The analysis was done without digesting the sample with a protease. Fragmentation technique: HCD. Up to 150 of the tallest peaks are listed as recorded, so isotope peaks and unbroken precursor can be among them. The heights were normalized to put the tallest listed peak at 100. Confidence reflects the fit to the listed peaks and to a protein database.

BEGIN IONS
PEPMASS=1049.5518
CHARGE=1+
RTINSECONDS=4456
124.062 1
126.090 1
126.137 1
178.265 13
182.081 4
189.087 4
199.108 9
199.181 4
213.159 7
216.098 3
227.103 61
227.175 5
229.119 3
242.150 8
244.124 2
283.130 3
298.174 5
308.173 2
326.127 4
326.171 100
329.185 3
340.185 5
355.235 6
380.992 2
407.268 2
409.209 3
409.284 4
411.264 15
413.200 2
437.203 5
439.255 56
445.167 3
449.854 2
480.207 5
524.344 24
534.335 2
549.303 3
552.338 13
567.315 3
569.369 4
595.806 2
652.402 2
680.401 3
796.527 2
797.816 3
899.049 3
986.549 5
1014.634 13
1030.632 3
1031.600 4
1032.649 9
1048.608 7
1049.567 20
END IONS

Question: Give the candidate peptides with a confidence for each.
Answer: PEVLLQSTY, 0.99

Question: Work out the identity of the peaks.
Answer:
182.081,y_1
189.087,ST internal
199.108,a_2
199.181,LL-CO internal
213.159,VL internal
216.098,QS internal
227.103,b_2
227.175,LL internal
229.119,EV internal
242.150,LQ internal
283.130,y_2
298.174,a_3
326.171,b_3
355.235,LLQ internal
439.255,b_4
480.207,y_4-H2O
524.344,a_5
534.335,b_5-H2O
552.338,b_5
652.402,a_6
680.401,b_6

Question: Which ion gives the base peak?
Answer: At m/z 326.171: b_3, corresponding to the first 3 residues (PEV), charge 1+.

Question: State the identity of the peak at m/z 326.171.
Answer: That peak, m/z 326.171, is b_3: the first 3 residues (PEV), charge 1+.